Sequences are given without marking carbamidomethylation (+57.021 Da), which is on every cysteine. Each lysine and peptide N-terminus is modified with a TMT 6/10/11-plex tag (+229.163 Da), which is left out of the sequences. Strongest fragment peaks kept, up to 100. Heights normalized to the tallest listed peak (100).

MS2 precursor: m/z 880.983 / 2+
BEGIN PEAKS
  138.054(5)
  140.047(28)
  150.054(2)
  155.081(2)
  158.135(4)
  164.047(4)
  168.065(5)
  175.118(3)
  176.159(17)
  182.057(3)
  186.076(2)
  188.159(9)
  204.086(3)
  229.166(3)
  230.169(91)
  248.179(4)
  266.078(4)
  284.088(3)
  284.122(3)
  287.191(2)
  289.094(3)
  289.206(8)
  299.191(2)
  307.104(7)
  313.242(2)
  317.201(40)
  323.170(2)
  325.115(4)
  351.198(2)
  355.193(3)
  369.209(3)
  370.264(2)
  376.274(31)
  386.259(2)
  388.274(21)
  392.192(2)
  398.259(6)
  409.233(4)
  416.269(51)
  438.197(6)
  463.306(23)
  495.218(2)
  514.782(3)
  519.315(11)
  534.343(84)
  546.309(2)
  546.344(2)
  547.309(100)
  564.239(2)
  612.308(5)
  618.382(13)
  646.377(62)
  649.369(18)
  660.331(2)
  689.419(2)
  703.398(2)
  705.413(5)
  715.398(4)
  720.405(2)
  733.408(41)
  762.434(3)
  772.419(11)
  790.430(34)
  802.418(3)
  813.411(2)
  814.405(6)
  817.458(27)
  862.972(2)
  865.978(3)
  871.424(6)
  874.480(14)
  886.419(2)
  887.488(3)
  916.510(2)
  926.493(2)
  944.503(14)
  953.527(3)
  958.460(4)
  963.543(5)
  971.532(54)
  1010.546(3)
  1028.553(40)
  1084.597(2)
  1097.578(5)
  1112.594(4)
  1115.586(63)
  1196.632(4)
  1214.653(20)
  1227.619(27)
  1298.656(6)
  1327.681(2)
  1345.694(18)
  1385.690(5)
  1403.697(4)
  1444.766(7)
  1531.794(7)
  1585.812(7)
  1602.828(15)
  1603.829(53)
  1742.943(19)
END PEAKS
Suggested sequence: SVMVSGPGPADASK
Chance of being right: 99%
Mods: only the fixed ones
Monoisotopic mass: 1759.9544 Da
Share of listed intensity explained: 77%
Organism: Nematostella vectensis
Measured neutral mass: 1759.951 Da
Specificity: one end was not made by the enzyme
Identified fragments: y1 +K 376.274 | y2 +S 463.306 | y3 +A 534.343 | y4 +D 649.369 | y5 +A 720.405 | y6 +P 817.458 | y7 +G 874.480 | y8 +P 971.532 | y9 +G 1028.553 | y9^2+ 514.782 | y10 +S 1115.586 | y11 +V 1214.653 | y12 +M 1345.694 | y13 +V 1444.766 | b1 +S 317.201 | b2 +V 416.269 | b3 +M 547.309 | b4 +V 646.377 | b5 +S 733.408 | b6 +G 790.430 | b7 +P 887.488 | b8 +G 944.503 | b10 +PA 1112.594 | b11 +D 1227.619 | b12 +A 1298.656 | b13 +S 1385.690 | y8-H2O 953.527 | y9-H2O 1010.546 | y10-H2O 1097.578 | y11-H2O 1196.632 | y12-H2O 1327.681 | b2-H2O 398.259 | b5-H2O 715.398 | b6-H2O 772.419 | b8-H2O 926.493 | a1 289.206 | a2 388.274 | a3 519.315 | a4 618.382 | a5 705.413 | a6 762.434 | a8 916.510 | a10 1084.597 | internal GP 155.081 | internal PAD 284.122 | internal PGPA 323.170 | internal PGPAD 438.197 | whole tag 230.169

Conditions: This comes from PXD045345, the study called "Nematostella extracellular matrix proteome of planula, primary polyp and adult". Source species: Nematostella vectensis. Proteolysis was carried out with trypsin. Recorded on Q Exactive.